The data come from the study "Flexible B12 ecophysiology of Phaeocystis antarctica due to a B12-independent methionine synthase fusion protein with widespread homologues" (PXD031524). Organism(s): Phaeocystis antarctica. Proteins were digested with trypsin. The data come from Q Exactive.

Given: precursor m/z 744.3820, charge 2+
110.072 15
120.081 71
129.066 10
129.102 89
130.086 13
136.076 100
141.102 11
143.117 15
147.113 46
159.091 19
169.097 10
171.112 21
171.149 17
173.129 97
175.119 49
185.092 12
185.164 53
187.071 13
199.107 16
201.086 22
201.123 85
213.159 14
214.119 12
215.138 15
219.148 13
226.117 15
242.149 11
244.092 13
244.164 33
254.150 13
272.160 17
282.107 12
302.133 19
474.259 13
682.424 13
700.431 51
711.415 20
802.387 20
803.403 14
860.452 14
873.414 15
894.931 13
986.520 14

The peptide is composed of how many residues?
Its length is 15 residues.

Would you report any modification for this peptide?
The answer is no.

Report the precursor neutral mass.
1486.749 Da [(m/z − 1.00728) × 2].

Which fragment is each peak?
147.113  y1 +K
244.164  y2 +P
474.259  y4 +ET
802.387  y8
873.414  y9 +A
986.520  y10 +L
201.123  b2 +TV
272.160  b3 +A
129.102  y1-H2O
130.086  y1-NH3
254.150  b3-H2O
173.129  a2
214.119  int AAA
302.133  int AET

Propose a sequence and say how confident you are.
TVAETLAAAADETPK
Probability correct: 0.99
Other contenders: none

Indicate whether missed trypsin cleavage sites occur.
None present.

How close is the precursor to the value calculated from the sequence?
By calculation the m/z is 744.3830, which means an error of -1.4 ppm.

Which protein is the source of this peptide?
W2 domain-containing protein (PANT1444_LOCUS21774, A0A7S0I684), residues 169 to 183.

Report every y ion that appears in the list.
y1, y2, y4, y8, y9 and y10.